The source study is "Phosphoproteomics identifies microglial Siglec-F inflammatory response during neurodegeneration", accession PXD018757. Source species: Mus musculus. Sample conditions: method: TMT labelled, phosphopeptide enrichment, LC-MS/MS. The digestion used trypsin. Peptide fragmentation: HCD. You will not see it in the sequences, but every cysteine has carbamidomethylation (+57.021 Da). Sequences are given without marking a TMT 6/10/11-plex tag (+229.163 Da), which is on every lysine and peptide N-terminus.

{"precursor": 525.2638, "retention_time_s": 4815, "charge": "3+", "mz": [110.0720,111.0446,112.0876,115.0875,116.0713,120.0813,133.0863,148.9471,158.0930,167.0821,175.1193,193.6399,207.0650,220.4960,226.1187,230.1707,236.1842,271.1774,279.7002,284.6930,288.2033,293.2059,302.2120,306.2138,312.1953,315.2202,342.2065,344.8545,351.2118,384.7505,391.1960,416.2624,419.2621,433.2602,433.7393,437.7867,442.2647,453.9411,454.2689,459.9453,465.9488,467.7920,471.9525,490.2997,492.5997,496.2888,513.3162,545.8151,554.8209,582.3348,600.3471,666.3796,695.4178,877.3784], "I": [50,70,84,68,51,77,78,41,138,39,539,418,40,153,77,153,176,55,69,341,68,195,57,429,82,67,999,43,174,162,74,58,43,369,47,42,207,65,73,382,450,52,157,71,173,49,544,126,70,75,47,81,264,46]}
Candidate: RLS(ph)DIS(ph)PQLR
How sure: 0.99
Close rivals: nothing close
Mods: phosphorylation on S3 and phosphorylation on S6
Elemental formula: C58[13C]4H111N18[15N]O24P2
Calculated monoisotopic mass: 1572.7629 Da
Intensity explained: 48%
Backbone bonds with an ion: 6 of 9
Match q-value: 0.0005
From protein: Solute carrier family 35, member F3 (Slc35f3, A0A571BEK8)
Taxon: Mus musculus
Peaks accounted for: 175.1193 is y1, 288.2033 is y2, 416.2624 is y3, 513.3162 is y4, 193.6399 is b1 2+, 391.1960 is b4 2+, 158.0930 is y1-NH3, 271.1774 is y2-NH3, 496.2888 is y4-NH3, 582.3348 is y5-H3PO4, 695.4178 is y6-H3PO4, 284.6930 is b3-H3PO4 2+, 342.2065 is b4-H3PO4 2+, 492.5997 is precursor-H3PO4 3+, 226.1187 is internal-PQ, 112.0876 is imm. R-NH3, 230.1707 is tag ion